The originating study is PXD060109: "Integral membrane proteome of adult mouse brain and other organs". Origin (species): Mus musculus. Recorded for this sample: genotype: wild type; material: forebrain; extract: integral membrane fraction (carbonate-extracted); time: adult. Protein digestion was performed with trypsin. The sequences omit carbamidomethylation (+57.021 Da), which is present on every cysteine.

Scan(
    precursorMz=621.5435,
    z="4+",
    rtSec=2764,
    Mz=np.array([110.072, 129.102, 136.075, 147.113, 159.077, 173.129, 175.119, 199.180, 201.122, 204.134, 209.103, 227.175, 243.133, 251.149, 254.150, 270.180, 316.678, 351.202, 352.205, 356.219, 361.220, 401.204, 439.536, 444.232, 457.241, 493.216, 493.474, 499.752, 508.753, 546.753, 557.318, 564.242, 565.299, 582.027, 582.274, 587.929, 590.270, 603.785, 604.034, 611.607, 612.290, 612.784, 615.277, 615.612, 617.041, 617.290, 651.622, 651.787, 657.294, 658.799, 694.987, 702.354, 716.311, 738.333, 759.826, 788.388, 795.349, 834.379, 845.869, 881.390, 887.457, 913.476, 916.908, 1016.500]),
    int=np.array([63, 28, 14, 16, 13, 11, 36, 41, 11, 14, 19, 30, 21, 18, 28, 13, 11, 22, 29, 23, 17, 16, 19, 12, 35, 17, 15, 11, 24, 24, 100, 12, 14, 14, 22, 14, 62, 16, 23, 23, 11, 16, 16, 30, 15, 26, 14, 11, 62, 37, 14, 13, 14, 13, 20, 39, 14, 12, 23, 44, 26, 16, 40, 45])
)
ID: ASLELHAATASDHSSSGNDRDSVR - near certain
Chemical formula: C98H159N35O41; Calculated mass: 2482.1433 Da; Mass error: +0.7 ppm; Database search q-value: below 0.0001; Protein: Voltage-dependent calcium channel beta subunit-associated regulatory protein (Cbarp, Q66L44); Measured neutral mass: 2482.145 Da; Order not shown by the fragments: L3-E4, S15-D19, R20-D21, S22-V23
Annotated peaks: y1 = 175.12; y3 = 361.22; y5^2 = 316.68; y10^2 = 546.75; y11^2 = 590.27; y12^2 = 658.80; y12^3 = 439.54; y13^2 = 716.31; y14^2 = 759.83; y15^2 = 795.35; y16^2 = 845.87; y17^2 = 881.39; y17^3 = 587.93; y18^2 = 916.91; y18^3 = 611.61; y19^3 = 657.29; y20^3 = 694.99; y22^4 = 582.03; y23^4 = 603.79; b2 = 159.08; b4 = 401.20; b3-18 = 254.15; precursor-18^4 = 617.04; precursor-17^4 = 617.29; internal SL-28 = 173.13; internal SL = 201.12; internal HA = 209.10; internal LE = 243.13; internal LH = 251.15; internal LEL = 356.22; imm H = 110.07; y22^4 M+1 = 582.27; y23^4 M+1 = 604.03